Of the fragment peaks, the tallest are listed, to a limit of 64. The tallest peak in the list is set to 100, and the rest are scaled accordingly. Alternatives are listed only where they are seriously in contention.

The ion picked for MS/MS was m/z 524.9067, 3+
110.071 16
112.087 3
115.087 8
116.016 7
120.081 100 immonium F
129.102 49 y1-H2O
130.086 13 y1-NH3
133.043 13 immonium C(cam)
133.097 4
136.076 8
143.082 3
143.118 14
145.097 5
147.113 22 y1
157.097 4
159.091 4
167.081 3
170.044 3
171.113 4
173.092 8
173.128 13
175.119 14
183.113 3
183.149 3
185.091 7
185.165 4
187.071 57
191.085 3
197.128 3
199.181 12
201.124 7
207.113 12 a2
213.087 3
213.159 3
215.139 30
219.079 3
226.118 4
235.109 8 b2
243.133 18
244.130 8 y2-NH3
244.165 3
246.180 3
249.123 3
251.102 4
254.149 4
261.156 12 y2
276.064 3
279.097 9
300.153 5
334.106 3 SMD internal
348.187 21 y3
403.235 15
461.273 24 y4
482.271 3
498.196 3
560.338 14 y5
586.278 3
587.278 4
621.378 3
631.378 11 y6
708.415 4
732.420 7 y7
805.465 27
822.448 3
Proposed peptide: FSMDC[+57.0215]AETAVLSNK
How sure: 0.99
PTMs: carbamidomethylation on C5
Formula: C65H105N17O24S2
Monoisotopic mass: 1571.6960 Da
Explained intensity: 45%
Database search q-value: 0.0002
Protein: Neurexin-3 (NRXN3, Q9Y4C0)
Residues whose order the peaks leave open: F1-S2, M3-E7

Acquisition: Derived from Homo sapiens. Experimental condition: material: cerebrospinal fluid. The digesting enzyme was trypsin. The spectra were recorded on Q Exactive. Fragments with a clear isotope pattern were recalculated as singly charged ions.